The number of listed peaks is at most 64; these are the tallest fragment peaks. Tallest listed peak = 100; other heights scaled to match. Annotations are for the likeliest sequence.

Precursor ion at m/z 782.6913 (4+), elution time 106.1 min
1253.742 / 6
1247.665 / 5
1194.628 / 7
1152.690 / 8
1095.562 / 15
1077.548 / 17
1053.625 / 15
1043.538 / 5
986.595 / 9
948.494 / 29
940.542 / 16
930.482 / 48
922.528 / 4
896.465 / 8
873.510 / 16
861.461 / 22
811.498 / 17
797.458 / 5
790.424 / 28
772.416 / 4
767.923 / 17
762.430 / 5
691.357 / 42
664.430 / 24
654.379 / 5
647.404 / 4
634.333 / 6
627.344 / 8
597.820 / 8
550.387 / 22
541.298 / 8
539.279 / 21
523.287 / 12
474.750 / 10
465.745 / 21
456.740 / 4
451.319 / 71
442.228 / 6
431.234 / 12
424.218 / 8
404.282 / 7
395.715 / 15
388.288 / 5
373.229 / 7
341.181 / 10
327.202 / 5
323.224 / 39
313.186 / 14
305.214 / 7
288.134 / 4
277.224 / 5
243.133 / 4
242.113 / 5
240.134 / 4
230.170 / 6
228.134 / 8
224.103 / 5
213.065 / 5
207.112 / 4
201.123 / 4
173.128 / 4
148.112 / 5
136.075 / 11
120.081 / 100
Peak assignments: 120.081 [immonium F], 451.319 [y1], 930.482 [b7-H2O], 691.357 [b4], 948.494 [b7], 790.424 [b5], 664.430 [y3], 861.461 [b6], 550.387 [y2], 811.498 [y4], 1077.548 [b8-H2O], 940.542 [y5], 1053.625 [y6], 1095.562 [b8], 341.181 [internal PSGV], 228.134 [internal LN], 1152.690 [y7], 541.298 [internal PSGVTV], 404.282 [b1], 1194.628 [b9], 305.214 [cleaved tag], 634.333 [b3], 442.228 [internal PSGVT], 1253.742 [y8], 327.202 [internal VLN], 242.113 [internal PSG], 797.458 [y12^2], 224.103 [internal PSG-H2O], 762.430 [a5], 772.416 [b5-H2O], 647.404 [y3-NH3], 243.133 [internal LE], 173.128 [internal VT-CO], 201.123 [internal VT], 922.528 [y5-H2O]
Proposed peptide: [+304.2071]-VDDGVASFVLNLPSGVTVLEFNVK[+304.2071] - 99%
Elemental formula: C131[13C]14H233N29[15N]4O42
Error: -3.2 ppm
Cleavages seen: 17 of 23
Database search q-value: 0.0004
From protein: Complement C5 (C5, P01031)
Residues: 413-436
Species: Homo sapiens
Order not shown by the fragments: L10-L12, P13-V16

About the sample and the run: In terms of species, the sample is from Homo sapiens. Proteolytic enzyme: trypsin. MS instrument: Orbitrap Exploris 480 | fragmentation: HCD.